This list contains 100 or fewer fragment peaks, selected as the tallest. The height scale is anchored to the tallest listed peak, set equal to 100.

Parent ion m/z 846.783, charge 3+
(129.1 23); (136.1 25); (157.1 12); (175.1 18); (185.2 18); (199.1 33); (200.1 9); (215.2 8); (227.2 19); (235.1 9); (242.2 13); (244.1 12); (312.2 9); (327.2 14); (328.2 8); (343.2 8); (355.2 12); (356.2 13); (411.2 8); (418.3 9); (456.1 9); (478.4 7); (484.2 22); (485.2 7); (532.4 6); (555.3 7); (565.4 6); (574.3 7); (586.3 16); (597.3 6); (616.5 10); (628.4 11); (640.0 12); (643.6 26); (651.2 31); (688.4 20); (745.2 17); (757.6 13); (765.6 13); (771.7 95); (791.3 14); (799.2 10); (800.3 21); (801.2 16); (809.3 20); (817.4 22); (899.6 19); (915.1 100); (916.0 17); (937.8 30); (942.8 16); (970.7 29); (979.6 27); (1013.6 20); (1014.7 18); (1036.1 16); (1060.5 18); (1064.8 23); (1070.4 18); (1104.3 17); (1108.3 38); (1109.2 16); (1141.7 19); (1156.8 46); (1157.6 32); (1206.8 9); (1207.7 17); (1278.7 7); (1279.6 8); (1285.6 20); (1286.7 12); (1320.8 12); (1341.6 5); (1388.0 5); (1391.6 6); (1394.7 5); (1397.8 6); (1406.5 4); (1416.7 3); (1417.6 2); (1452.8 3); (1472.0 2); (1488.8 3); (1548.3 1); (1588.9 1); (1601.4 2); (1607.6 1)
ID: LLPSGLEPDQPLHLDVEGGPLWR (0.99)
Formula: C116H180N30O34 | Matched intensity: 42% | Bonds covered: 12 of 22 | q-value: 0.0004 | Protein: Centrosomal protein of 68 kDa (Cep68, Q3ULV4) | Protein's organism: Mus musculus | Neutral mass: 2537.327 Da
Annotated peaks:
175.1,y1
628.4,y5
1141.7,y10
1278.7,y11
640.0,y11++
1391.6,y12
1488.8,y13
745.2,y13++
915.1,y16++
979.6,y17++
1036.1,y18++
1064.8,y19++
1108.3,y20++
1156.8,y21++
771.7,y21+++
227.2,b2
411.2,b4
574.3,b11++
1397.8,b13
157.1,y1-H2O
970.7,y17-H2O++
565.4,b11-H2O++
199.1,a2
809.3,y22+++ or y14++

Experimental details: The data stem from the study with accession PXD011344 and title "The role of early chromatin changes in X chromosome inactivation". Taxonomy: Mus musculus. Conditions of this sample: strain: TX1072 female embryonic stem cell line or derived clone; material: embryonic stem cell nuclear extract; extract: anti-FLAG immunoprecipitation, on-bead digest. Protein digestion was performed with trypsin. Measured on Orbitrap Fusion (HCD). Fragment m/z values are accurate only to about 0.5.